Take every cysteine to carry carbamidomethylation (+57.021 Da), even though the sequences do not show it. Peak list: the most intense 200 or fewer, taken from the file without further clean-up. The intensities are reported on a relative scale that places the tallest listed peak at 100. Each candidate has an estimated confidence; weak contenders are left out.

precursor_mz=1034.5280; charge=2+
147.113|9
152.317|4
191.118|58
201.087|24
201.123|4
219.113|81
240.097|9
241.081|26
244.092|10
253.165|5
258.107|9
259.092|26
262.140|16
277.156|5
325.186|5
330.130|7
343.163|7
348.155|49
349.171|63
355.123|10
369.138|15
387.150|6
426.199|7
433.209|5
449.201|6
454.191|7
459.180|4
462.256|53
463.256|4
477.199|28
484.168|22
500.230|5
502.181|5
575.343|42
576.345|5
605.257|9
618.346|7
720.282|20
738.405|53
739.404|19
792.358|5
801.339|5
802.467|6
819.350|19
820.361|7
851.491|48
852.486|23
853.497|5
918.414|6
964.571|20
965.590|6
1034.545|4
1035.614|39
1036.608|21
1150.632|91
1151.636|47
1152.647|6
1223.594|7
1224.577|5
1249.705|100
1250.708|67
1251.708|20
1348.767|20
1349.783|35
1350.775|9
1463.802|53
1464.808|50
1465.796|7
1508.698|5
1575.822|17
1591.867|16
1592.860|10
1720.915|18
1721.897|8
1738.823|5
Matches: {"FAEEQDVVDAILYLLSDK": "very high, 99%"}
Elemental formula: C94H146N20O32 | Precursor mass error: +0.1 ppm | Bonds covered: 15 of 17 | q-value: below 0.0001 | From protein: L-xylulose reductase (NEMVEDRAFT_v1g114632, A7SDX1) | Protein's organism: Nematostella vectensis | Neutral mass: 2067.041 Da | Residues whose order the peaks leave open: F1-A2, D9-A10
Identified fragments: 1249.705 = y11; 1150.632 = y10; 219.113 = b2; 1250.708 = y11+i; 349.171 = y3; 191.118 = a2; 738.405 = y6; 462.256 = y4; 1463.802 = y13; 1464.808 = y13+i; 348.155 = b3; 851.491 = y7; 1151.636 = y10+i; 575.343 = y5; 477.199 = b4; 259.092 = EE internal; 241.081 = EE-H2O internal; 201.087 = AE internal; 1348.767 = y12; 1251.708 = y11+2i; 964.571 = y8; 720.282 = b6; 819.350 = b7; 739.404 = y6+i; 1720.915 = y15; 1591.867 = y14; 262.140 = y2; 369.138 = EEQ-H2O internal; 244.092 = QD internal; 1592.860 = y14+i; 258.107 = EQ internal; 147.113 = y1; 240.097 = EQ-H2O internal; 605.257 = b5; 330.130 = AEE internal; 343.163 = QDV internal; 1152.647 = y10+2i; 387.150 = EEQ internal; 918.414 = b8; 449.201 = a4; 277.156 = LY internal; 801.339 = b7-H2O; 502.181 = EEQD internal; 576.345 = y5+i; 201.123 = LS internal; 463.256 = y4+i

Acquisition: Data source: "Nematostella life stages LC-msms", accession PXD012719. The sample was sourced from Nematostella vectensis. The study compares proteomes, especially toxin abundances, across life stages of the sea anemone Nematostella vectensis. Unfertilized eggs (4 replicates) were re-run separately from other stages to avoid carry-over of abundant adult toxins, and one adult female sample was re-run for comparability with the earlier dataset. Protein cleavage by trypsin. Recorded with HCD fragmentation (instrument: Q Exactive).